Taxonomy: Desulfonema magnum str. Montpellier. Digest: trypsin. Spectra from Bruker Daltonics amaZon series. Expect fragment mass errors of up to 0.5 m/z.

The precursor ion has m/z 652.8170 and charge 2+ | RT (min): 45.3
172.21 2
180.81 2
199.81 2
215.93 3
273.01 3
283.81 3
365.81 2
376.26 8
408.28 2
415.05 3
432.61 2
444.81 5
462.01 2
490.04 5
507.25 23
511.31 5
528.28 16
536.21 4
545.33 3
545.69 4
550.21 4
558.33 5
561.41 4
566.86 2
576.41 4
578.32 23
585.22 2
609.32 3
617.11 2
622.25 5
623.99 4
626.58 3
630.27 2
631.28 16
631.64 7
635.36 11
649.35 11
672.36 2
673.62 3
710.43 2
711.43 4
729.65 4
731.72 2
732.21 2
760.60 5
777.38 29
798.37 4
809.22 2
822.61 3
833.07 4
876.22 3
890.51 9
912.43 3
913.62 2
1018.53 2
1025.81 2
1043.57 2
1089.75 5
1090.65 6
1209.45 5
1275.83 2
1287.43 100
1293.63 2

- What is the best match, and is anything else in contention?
  SQAQIQAAMNSR
P(correct): 99%
Runners-up: none

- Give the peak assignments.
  {"y3": 376.26, "y4": 507.25, "b5-NH3": 511.31, "b5": 528.28, "y10^2": 545.33, "y5": 578.32, "y11^2": 609.32, "y6-H2O": 631.28, "y6": 649.35, "b7-NH3": 710.43, "y7": 777.38, "b8": 798.37, "y8": 890.51, "b9-NH3": 912.43, "b9-NH3 13C": 913.62, "b10": 1043.57}

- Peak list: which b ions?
  b5, b8 and b10.

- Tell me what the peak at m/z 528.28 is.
  Ion: b5. m/z: 528.28. Corresponds to the first 5 residues (SQAQI), charge 1+.

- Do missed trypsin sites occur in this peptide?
  Missed sites: 0.

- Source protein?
  Concanavalin A-like lectin/glucanases domain-containing protein (dnm_052540, A0A975GPV1), residues 158 to 169.